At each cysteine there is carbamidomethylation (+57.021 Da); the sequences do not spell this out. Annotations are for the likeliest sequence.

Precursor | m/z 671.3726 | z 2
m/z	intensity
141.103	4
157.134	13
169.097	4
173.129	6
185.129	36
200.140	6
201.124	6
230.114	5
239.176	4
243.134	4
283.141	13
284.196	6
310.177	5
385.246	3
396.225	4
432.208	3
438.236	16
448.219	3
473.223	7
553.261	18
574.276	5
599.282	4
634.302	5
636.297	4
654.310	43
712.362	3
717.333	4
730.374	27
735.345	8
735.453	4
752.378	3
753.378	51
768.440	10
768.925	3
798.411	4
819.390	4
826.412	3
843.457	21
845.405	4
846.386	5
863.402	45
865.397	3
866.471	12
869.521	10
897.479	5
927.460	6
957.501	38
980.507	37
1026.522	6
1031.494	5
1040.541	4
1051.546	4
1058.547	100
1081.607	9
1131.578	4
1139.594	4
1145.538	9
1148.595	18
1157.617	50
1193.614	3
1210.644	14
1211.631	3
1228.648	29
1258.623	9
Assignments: {"157.134": "a2", "173.129": "internal VT-CO", "185.129": "b2", "201.124": "internal VT", "243.134": "y2-H2O", "284.196": "b3", "385.246": "b4", "473.223": "y4", "574.276": "y5", "712.362": "y6-H2O", "730.374": "y6", "843.457": "y7", "869.521": "b8", "957.501": "y8", "1040.541": "y9-H2O", "1058.547": "y9", "1081.607": "b10", "1157.617": "y10", "1193.614": "b11-NH3", "1210.644": "b11", "1211.631": "y11-NH3", "1228.648": "y11"}
Candidate: IAVTNLRTPDEI
Est. probability: 99%
Also possible: none in contention
PTMs: none | Chemical formula: C58H100N16O20 | Precursor error: +0.5 ppm | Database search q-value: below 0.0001 | Order taken from the database: P9-D10

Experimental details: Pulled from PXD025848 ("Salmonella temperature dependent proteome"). Species sampled: Salmonella enterica subsp. enterica serovar Typhimurium str. 14028S. Digestion of the proteins employed trypsin. MS instrument: Q Exactive.